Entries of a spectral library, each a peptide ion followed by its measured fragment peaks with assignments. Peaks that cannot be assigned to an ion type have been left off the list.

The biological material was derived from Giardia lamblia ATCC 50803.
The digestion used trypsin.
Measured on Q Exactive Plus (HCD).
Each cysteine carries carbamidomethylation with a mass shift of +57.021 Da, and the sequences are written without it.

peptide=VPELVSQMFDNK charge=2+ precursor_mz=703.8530
• 101.07 — 0.089 [immonium Q]
• 102.06 — 0.114 [immonium E]
• 104.05 — 0.075 [immonium M]
• 120.08 — 0.354 [immonium F]
• 129.10 — 0.457 [y1-H2O]
• 130.09 — 0.084 [y1-NH3]
• 147.11 — 0.183 [y1]
• 169.13 — 0.391 [a2]
• 185.16 — 0.130 [LV-CO internal]
• 187.11 — 0.053 [VS internal]
• 197.13 — 0.419 [b2]
• 199.11 — 0.317 [PE-CO internal]
• 213.16 — 0.105 [LV internal]
• 215.14 — 0.159 [EL-CO internal]
• 216.10 — 0.092 [SQ internal]
• 227.10 — 1.000 [PE internal]
• 243.13 — 0.111 [EL internal]
• 244.13 — 0.142 [y2-NH3]
• 261.16 — 0.586 [y2]
• 326.17 — 0.436 [b3]
• 340.19 — 0.795 [PEL internal]
• 347.14 — 0.069 [SQM internal]
• 376.18 — 0.221 [y3]
• 411.26 — 0.320 [a4]
• 439.26 — 0.558 [b4]
• 510.33 — 0.112 [a5]
• 523.25 — 0.228 [y4]
• 526.29 — 0.053 [PELVS internal]
• 538.32 — 0.110 [b5]
• 645.32 — 0.063 [y11-H2O^2+]
• 645.81 — 0.086 [y11-H2O^2+ iso1]
• 654.32 — 0.818 [y11^2+]
• 765.32 — 0.074 [y6-NH3]
• 782.35 — 0.113 [y6]
• 852.36 — 0.074 [y7-NH3]
• 869.38 — 0.973 [y7]
• 968.45 — 0.596 [y8]
• 1081.53 — 0.509 [y9]
• 1193.56 — 0.051 [y10-NH3]
• 1210.58 — 0.399 [y10]
• 1307.63 — 0.104 [y11]
Certainty: 99%

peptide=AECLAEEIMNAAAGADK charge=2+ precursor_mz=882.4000
• 129.10 — 0.098 [y1-H2O]
• 133.04 — 0.495 [immonium C(cam)]
• 147.11 — 0.094 [y1]
• 173.09 — 0.113 [a2]
• 185.13 — 0.062 [LA internal]
• 201.09 — 0.281 [b2]
• 246.13 — 0.319 [CL-CO internal]
• 262.14 — 0.161 [y2]
• 274.12 — 0.226 [CL internal]
• 290.08 — 0.099 [EC internal]
• 330.13 — 0.073 [AEE internal]
• 333.12 — 0.064 [a3]
• 333.18 — 0.077 [y3]
• 343.11 — 0.054 [b3-H2O]
• 345.16 — 0.299 [CLA internal]
• 361.12 — 1.000 [b3]
• 390.20 — 0.428 [y4]
• 446.21 — 0.087 [a4]
• 461.24 — 0.427 [y5]
• 474.20 — 0.280 [b4]
• 514.26 — 0.077 [y6-H2O]
• 517.24 — 0.080 [a5]
• 532.27 — 0.372 [y6]
• 545.24 — 0.188 [b5]
• 674.28 — 0.094 [b6]
• 700.33 — 0.059 [y8-NH3]
• 717.35 — 0.421 [y8]
• 803.33 — 0.136 [b7]
• 830.38 — 0.067 [y9-H2O]
• 848.39 — 0.720 [y9]
• 916.41 — 0.063 [b8]
• 961.48 — 0.541 [y10]
• 1090.52 — 0.540 [y11]
• 1201.55 — 0.088 [y12-H2O]
• 1219.56 — 0.743 [y12]
• 1272.59 — 0.059 [y13-H2O]
• 1290.60 — 0.844 [y13]
• 1403.68 — 0.173 [y14]
Certainty: 99%

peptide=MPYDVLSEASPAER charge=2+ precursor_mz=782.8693
• 136.08 — 0.168 [immonium Y]
• 175.12 — 0.157 [y1]
• 185.09 — 0.025 [SP internal]
• 201.11 — 0.187 [a2]
• 201.12 — 0.040 [LS internal]
• 229.10 — 0.108 [b2]
• 233.13 — 0.135 [PY-CO internal]
• 261.12 — 0.096 [PY internal]
• 279.10 — 0.064 [YD internal]
• 328.19 — 0.022 [DVL internal]
• 374.15 — 0.037 [b3-H2O]
• 376.15 — 0.513 [PYD internal]
• 378.17 — 0.067 [YDV internal]
• 392.16 — 0.229 [b3]
• 455.23 — 0.045 [y4-NH3]
• 472.25 — 0.207 [y4]
• 475.22 — 0.306 [PYDV internal]
• 507.19 — 0.396 [b4]
• 559.28 — 0.221 [y5]
• 578.26 — 0.183 [a5]
• 588.31 — 0.149 [PYDVL internal]
• 606.26 — 0.208 [b5]
• 630.32 — 0.363 [y6]
• 691.35 — 0.047 [a6]
• 708.34 — 0.029 [y13-H2O^2+]
• 717.35 — 0.136 [y13^2+]
• 719.34 — 0.071 [b6]
• 759.36 — 0.279 [y7]
• 773.87 — 0.029 [prec-H2O^2+]
• 774.36 — 0.033 [prec-NH3^2+]
• 846.40 — 1.000 [y8]
• 941.47 — 0.041 [y9-H2O]
• 959.48 — 0.851 [y9]
• 1058.55 — 0.259 [y10]
• 1173.58 — 0.361 [y11]
• 1336.64 — 0.251 [y12]
• 1433.69 — 0.083 [y13]
Certainty: 99%